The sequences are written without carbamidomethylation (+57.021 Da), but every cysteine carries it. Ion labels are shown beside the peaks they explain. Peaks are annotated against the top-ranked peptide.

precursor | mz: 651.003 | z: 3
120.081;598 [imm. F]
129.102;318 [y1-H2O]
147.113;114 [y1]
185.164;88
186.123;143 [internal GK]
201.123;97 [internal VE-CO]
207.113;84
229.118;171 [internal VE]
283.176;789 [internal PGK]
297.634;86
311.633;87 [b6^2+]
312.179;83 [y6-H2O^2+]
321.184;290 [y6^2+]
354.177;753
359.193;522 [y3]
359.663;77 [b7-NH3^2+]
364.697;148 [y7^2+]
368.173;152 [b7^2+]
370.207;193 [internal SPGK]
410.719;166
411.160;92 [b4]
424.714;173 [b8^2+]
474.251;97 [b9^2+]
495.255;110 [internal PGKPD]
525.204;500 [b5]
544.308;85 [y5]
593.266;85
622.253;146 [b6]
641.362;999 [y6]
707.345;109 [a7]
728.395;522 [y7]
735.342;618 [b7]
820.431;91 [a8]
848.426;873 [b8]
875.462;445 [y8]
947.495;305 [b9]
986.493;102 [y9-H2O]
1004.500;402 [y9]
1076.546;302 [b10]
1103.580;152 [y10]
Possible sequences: {"ASDHNPLLVEFSPGKPDK": "near certain"}
Modifications: none; Intensity explained: 89%; Backbone bonds with an ion: 12 of 17; From protein: UPF0294 protein YafD (yafD, P0A8U4); Neutral mass: 1949.987 Da

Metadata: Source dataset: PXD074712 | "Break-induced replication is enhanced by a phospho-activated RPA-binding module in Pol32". Species listed for the study: Escherichia coli and Saccharomyces cerevisiae. Experimental condition: material: recombinant Trx-Pol32 RBM (aa 248-264) fusion protein expressed in E. coli; treatment: in vitro kinase reaction with TAP-tagged Cdc7. Enzymatic digestion was performed using trypsin. Mass spectrometer Orbitrap Exploris 480, fragmentation HCD.